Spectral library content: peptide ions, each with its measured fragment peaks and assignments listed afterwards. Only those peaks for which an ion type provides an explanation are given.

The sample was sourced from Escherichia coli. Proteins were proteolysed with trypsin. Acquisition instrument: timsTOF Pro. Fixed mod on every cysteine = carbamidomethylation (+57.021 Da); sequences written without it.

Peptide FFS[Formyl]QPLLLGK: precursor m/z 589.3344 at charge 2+
267.152 6 (a2)
295.142 4 (b2)
317.219 3 (y3)
410.166 2 (b3)
430.303 1 (y4)
635.282 1 (b5)
640.440 23 (y6)
768.501 7 (y7)
861.450 2 (b7)
865.512 16 (y8-H2O)
883.523 100 (y8)
1013.566 1 (y9-NH3)
1030.592 28 (y9)
1177.666 35 (precursor)
ID confidence: 90%